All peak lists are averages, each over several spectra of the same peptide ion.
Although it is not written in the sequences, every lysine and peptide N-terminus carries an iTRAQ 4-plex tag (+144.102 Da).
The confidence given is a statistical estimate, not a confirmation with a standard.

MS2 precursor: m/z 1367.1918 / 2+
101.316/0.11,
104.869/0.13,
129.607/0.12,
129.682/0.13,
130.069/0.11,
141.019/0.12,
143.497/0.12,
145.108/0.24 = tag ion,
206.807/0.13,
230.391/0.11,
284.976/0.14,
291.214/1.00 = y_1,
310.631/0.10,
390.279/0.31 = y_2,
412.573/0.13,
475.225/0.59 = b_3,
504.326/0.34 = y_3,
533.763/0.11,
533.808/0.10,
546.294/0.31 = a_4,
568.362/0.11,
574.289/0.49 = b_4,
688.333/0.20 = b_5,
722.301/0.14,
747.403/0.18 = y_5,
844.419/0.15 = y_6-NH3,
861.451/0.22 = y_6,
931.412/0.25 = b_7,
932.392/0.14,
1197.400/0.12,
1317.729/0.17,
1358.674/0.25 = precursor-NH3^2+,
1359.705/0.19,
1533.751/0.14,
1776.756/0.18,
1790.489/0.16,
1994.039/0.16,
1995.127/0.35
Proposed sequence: SENVNNENVKNENVNNENVK [90%]
Molecular formula: C103[13C]9H185N34[15N]3O42; Calculated mass: 2732.3691 Da; Matched intensity: 56%; Bonds covered: 9 of 19; Residues whose order the peaks leave open: S1-N3, N6-E7, N8-V14, N16-E17

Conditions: organism=Plasmodium falciparum. Fragmented using HCD.